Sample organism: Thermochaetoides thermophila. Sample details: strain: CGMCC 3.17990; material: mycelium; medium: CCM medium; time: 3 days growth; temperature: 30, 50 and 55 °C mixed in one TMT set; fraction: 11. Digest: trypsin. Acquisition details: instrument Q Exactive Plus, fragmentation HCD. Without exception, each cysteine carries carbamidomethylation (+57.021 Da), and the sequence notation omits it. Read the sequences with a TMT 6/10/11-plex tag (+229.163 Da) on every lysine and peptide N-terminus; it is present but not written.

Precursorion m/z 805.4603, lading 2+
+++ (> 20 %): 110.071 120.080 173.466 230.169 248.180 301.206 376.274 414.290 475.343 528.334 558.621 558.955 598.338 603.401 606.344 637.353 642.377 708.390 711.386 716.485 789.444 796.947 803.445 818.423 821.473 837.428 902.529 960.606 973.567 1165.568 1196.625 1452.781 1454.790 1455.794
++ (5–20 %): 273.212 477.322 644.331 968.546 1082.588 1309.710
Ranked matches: {"ALNNFLACTK": "99%"}
Modifications: only the fixed ones; Formula: C66[13C]8H122N16[15N]2O19S; Calculated monoisotopic mass: 1608.9063 Da; Backbone bonds with an ion: 9 of 9; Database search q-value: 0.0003; Protein's organism: Chaetomium thermophilum; Neutral mass: 1608.906 Da
Fragment annotation:
120.080	F immonium
230.169	cleaved tag
273.212	a1
301.206	b1
376.274	y1
414.290	b2
477.322	y2
528.334	b3
637.353	y3
642.377	b4
708.390	y4
789.444	b5
796.947	parent-NH3²⁺
821.473	y5
902.529	b6
968.546	y6
973.567	b7
1082.588	y7
1196.625	y8
1309.710	y9